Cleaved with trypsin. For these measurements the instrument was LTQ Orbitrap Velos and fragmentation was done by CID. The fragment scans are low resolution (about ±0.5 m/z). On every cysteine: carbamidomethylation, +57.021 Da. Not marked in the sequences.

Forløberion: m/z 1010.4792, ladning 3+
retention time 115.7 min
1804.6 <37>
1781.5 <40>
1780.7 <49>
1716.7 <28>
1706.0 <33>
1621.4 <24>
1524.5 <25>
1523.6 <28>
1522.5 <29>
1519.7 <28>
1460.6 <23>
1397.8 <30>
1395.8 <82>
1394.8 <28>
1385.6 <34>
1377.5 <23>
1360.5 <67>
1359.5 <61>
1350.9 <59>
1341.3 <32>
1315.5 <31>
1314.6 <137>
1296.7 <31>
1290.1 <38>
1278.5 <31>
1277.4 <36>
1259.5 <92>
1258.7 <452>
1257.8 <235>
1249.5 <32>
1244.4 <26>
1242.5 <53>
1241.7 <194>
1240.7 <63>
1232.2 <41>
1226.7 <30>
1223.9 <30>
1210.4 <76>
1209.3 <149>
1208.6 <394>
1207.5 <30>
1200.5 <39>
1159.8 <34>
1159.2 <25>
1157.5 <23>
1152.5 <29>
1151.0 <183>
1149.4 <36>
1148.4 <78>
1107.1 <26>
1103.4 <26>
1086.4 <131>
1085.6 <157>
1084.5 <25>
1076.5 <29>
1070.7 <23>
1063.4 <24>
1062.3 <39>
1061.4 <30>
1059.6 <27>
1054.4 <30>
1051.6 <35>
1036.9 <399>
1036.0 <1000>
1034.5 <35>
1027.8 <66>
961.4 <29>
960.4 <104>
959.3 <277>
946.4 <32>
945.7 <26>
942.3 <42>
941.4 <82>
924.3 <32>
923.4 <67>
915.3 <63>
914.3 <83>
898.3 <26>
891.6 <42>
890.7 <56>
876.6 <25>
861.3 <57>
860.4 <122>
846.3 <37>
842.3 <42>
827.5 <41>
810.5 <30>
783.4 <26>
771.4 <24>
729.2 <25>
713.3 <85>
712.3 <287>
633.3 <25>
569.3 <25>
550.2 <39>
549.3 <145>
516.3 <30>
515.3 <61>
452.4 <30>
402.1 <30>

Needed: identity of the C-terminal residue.
The residue is arginine (R).

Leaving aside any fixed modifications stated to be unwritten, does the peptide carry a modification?
Yes. Modification(s): a heavy SILAC label on K13, oxidation on M15 and a heavy SILAC label on R28.

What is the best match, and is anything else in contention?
{"SGDAAIVDMVPGK[Label:13C(6)15N(2)]PM[Oxidation]CVESFSDYPPLGR[Label:13C(6)15N(4)]": 0.99}

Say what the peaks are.
mz,ion
402.1,b5
515.3,b6
549.3,y5
550.2,y5 isotope
712.3,y6
713.3,y6 isotope
729.2,b8
860.4,b9
861.3,b9 isotope
914.3,y8
941.4,b18^2+ or b10-H2O
959.3,b10
960.4,b10 isotope
1036.0,y18^2+
1061.4,y9
1085.6,y19^2+
1148.4,y10
1149.4,y10 isotope
1151.0,y20^2+
1208.6,y21^2+
1249.5,b13
1257.8,y22^2+
1277.4,y11
1278.5,y11 isotope
1314.6,y23^2+
1359.5,y12-NH3
1780.7,y15
1781.5,y15 isotope

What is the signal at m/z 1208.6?
m/z 1208.6 = y21^2+; the last 21 residues (DMVPGKPMCVESFSDYPPLGR), charge 2+.

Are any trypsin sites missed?
Count: 0.

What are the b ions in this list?
b5, b6, b8, b9, b10 and b13.

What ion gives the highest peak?
The signal at m/z 1036.0 is annotated y18^2+: the last 18 residues (PGKPMCVESFSDYPPLGR), charge 2+.